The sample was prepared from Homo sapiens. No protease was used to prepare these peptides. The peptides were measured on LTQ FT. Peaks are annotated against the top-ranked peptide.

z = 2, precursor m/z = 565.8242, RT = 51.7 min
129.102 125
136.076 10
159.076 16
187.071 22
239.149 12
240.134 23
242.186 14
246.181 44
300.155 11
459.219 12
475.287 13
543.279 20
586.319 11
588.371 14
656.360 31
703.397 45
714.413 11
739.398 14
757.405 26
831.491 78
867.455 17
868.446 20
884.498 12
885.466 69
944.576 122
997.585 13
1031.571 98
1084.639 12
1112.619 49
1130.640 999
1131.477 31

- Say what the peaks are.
  a2 at 159.076, b2 at 187.071, y2 at 246.181, b3 at 300.155, y4 at 475.287, b5 at 543.279, y5 at 588.371, b6 at 656.360, y6 at 703.397, b7-H2O at 739.398, b7 at 757.405, y7 at 831.491, b8-H2O at 867.455, b8-NH3 at 868.446, b8 at 885.466, y8 at 944.576, precursor at 1130.640

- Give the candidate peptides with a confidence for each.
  {"GELKDLTQKV": 0.99}

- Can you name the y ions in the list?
  y2, y4, y5, y6, y7 and y8.

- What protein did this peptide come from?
  Small kinetochore-associated protein (KNSTRN, Q9Y448), residues 198 to 207.

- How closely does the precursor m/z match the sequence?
  The error is -0.4 ppm, given a calculated m/z of 565.8244.

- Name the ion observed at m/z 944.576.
  It is y8 at m/z 944.576: the last 8 residues (LKDLTQKV), charge 1+.